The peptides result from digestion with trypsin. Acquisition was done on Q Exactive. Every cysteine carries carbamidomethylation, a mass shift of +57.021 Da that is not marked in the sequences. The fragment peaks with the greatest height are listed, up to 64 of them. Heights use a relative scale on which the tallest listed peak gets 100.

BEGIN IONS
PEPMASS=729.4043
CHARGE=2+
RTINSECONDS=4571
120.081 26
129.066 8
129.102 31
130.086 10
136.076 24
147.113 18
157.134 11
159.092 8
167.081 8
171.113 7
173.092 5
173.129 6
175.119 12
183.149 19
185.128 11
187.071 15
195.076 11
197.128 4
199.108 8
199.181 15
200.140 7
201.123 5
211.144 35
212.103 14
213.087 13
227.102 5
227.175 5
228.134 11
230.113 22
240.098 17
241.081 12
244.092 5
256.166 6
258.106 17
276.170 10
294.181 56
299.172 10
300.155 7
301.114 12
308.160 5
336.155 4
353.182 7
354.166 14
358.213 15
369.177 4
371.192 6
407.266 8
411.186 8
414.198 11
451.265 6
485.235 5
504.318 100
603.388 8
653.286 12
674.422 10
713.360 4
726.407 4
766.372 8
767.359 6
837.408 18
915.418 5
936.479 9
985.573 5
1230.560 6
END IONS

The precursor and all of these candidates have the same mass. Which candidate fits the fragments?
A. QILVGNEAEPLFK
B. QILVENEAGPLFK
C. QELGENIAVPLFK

Candidate C, QELGENIAVPLFK.

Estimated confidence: 0.99
Fragment annotation:
120.081: immonium F
129.102: y1-H2O
130.086: y1-NH3
147.113: y1
157.134: IA-CO internal
171.113: LG internal
183.149: PL-CO internal
185.128: IA internal
187.071: GE internal
197.128: VP internal
200.140: NI-CO internal
211.144: PL internal
228.134: NI internal
230.113: a2
240.098: b2-H2O
241.081: b2-NH3
244.092: EN internal
258.106: b2
276.170: y2-H2O
294.181: y2
299.172: NIA internal
300.155: ELG internal
301.114: GEN internal
353.182: b3-H2O
354.166: b3-NH3
358.213: PLF internal
371.192: b3
407.266: y3
411.186: b4-NH3
414.198: LGEN internal
504.318: y4
603.388: y5
653.286: b6-H2O
674.422: y6
766.372: b7-H2O
767.359: b7-NH3
837.408: b8-H2O
936.479: b9-H2O